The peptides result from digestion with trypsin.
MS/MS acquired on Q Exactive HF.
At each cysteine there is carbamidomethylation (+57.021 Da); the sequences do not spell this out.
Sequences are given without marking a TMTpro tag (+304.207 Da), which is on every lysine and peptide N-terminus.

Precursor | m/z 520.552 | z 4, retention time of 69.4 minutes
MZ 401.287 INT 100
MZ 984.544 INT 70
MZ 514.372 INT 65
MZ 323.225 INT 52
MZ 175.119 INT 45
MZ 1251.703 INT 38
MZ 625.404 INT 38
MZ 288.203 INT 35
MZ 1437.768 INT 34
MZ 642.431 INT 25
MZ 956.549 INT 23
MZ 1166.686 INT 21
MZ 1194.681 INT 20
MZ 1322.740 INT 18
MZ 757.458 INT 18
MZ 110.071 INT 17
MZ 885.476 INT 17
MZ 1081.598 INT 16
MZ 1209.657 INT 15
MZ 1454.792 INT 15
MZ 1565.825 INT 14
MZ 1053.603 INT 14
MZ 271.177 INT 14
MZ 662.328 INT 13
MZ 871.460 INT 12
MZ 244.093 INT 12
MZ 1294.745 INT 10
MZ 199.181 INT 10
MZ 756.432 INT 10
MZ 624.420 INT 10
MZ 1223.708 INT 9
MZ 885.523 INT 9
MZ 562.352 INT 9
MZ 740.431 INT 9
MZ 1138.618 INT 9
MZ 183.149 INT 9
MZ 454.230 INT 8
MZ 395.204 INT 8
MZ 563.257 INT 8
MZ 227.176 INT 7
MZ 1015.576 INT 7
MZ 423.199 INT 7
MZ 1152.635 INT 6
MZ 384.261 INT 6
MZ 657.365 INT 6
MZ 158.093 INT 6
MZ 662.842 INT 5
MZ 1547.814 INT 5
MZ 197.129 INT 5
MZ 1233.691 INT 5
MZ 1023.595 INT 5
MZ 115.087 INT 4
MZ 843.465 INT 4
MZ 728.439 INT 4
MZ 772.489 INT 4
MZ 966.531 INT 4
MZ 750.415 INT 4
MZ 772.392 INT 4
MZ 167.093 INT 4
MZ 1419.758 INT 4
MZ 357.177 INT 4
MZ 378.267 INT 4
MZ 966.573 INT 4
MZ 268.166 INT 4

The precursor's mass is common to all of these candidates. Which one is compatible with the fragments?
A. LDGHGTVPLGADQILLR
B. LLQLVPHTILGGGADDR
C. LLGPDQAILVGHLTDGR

Answer: A (LDGHGTVPLGADQILLR). Matched b and y fragment ions: 15 for A, 1 for B and 1 for C.

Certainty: 99%
Explained peaks: 175.119 (y1) | 288.203 (y2) | 401.287 (y3) | 514.372 (y4) | 642.431 (y5) | 757.458 (y6) | 885.523 (y8) | 885.476 (b6) | 984.544 (b7) | 1081.598 (b8) | 1194.681 (b9) | 1251.703 (b10) | 1322.740 (b11) | 1437.768 (b12) | 1565.825 (b13) | 158.093 (y1-NH3) | 271.177 (y2-NH3) | 384.261 (y3-NH3) | 625.404 (y5-NH3) | 740.431 (y6-NH3) | 966.531 (b7-H2O) | 1233.691 (b10-H2O) | 1419.758 (b12-H2O) | 1547.814 (b13-H2O) | 562.352 (a3) | 956.549 (a7) | 1053.603 (a8) | 1166.686 (a9) | 1223.708 (a10) | 1294.745 (a11) | 197.129 (int VP) | 199.181 (int IL-CO) | 227.176 (int IL) | 244.093 (int DQ) | 268.166 (int PLG) | 357.177 (int DQI) | 395.204 (int HGTV) | 454.230 (int PLGAD) | 110.071 (immonium H)